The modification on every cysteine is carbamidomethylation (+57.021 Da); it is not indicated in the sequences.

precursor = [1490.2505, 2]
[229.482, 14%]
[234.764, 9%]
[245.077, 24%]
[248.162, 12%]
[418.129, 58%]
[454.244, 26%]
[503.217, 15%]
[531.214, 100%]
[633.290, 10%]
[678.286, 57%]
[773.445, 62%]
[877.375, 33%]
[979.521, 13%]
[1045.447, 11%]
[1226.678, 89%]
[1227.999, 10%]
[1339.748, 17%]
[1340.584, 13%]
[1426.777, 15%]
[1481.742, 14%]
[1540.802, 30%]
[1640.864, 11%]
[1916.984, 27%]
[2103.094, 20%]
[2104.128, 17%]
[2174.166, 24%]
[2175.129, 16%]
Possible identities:
* [+42.0106]-MEDLFQASVNYVNSLPNNKPLSVETK (0.99)
Modifications: acetylation on the N-terminus | Calculated mass: 2978.4695 Da | Error: +5.7 ppm | Share of listed intensity explained: 87% | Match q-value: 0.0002 | Precursor neutral mass: 2978.486 Da
Fragment assignments: 245.077 (int ED); 248.162 (y_2); 418.129 (b_3); 454.244 (int PNNK); 503.217 (a_4); 531.214 (b_4); 678.286 (b_5); 773.445 (y_7); 877.375 (b_7); 1045.447 (b_9-H2O); 1226.678 (y_11); 1339.748 (y_12); 1340.584 (b_11); 1426.777 (y_13); 1481.742 (prec-NH3 2+); 1540.802 (y_14); 1916.984 (y_17); 2103.094 (y_19); 2174.166 (y_20)

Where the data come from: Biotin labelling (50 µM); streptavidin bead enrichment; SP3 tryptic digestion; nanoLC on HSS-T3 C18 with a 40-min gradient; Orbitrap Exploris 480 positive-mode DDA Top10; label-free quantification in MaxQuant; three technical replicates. Digested with trypsin. Method used for fragmentation: HCD.